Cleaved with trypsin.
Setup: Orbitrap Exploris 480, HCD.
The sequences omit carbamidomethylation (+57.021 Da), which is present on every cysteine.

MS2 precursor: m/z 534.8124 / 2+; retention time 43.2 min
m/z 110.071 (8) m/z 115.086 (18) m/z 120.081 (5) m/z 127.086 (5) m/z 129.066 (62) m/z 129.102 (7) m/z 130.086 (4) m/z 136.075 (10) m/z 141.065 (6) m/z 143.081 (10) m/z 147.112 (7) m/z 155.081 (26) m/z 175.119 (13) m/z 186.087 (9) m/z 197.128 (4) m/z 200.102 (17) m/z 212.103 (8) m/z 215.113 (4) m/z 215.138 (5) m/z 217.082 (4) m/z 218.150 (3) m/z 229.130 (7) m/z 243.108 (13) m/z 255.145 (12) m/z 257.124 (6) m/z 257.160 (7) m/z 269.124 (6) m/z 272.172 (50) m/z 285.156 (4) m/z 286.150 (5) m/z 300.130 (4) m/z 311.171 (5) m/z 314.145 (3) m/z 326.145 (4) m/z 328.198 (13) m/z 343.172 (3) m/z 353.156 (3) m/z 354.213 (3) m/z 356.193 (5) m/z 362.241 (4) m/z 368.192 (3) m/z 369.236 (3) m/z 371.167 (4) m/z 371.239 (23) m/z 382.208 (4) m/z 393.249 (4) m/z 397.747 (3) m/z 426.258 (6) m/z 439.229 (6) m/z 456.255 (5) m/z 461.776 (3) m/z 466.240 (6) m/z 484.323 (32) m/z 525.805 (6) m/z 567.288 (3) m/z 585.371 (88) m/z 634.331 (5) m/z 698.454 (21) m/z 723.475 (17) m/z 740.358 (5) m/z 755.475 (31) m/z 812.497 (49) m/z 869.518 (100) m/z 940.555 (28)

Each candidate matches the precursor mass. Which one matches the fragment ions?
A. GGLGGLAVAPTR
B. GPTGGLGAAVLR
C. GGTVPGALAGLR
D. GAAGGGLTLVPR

D; GAAGGGLTLVPR. Matched b and y ions per candidate: 2 for A, 2 for B, 1 for C and 15 for D.

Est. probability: 0.99
Annotated peaks:
internal-AA-CO	115.086
b2	129.066
internal-AA	143.081
y1	175.119
internal-AGG	186.087
internal-VP	197.128
b3	200.102
internal-LT	215.138
a4	229.130
internal-AGGG	243.108
y2-NH3	255.145
b4	257.124
y2	272.172
internal-GGGL	285.156
a5	286.150
b5	314.145
a6	343.172
b6-H2O	353.156
y3-NH3	354.213
y7-H2O++	369.236
b6	371.167
y3	371.239
y8-H2O++	397.747
y9-H2O++	426.258
y10-H2O++	461.776
b7-H2O	466.240
y4	484.323
precursor-H2O++	525.805
b8-H2O	567.288
y5	585.371
y6	698.454
y7	755.475
y8	812.497
y9	869.518
y10	940.555